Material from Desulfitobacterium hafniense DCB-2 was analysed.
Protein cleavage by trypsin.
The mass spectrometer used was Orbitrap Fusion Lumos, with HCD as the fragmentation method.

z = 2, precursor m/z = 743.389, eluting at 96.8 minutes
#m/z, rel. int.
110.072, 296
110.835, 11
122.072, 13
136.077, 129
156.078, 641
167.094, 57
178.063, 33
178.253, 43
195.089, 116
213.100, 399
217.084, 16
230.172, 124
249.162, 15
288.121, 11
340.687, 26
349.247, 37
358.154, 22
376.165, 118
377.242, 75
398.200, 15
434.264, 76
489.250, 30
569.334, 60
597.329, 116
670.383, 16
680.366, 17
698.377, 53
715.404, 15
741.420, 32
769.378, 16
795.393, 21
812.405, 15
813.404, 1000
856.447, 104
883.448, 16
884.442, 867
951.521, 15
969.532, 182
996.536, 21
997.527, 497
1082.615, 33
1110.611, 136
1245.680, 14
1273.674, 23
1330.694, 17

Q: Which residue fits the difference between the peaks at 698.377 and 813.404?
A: They sit 115.027 apart, and that matches aspartate (D) (residue mass 115.027).

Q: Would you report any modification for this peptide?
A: Yes. Reportable: a TMT 6/10/11-plex tag on the N-terminus.

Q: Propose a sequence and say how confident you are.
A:
#1 (+229.16)-FGYTDAIIYGH	very strong, 99%

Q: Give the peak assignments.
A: 110.07 imm(H) | 136.08 imm(Y) | 156.08 y(1) | 195.09 y(2)-H2O | 213.10 y(2) | 217.08 TD internal | 230.17 tag ion | 288.12 TDA internal | 349.25 a(1) | 358.15 y(3)-H2O | 376.17 y(3) | 377.24 b(1) | 434.26 b(2) | 489.25 y(4) | 569.33 a(3) | 597.33 b(3) | 670.38 a(4) | 680.37 b(4)-H2O | 698.38 b(4) | 795.39 b(5)-H2O | 813.40 b(5) | 856.45 a(6) | 884.44 b(6) | 969.53 a(7) | 997.53 b(7) | 1082.62 a(8) | 1110.61 b(8) | 1245.68 a(9) | 1273.67 b(9) | 1330.69 b(10)

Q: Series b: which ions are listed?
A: b1, b2, b3, b4, b5, b6, b7, b8, b9 and b10.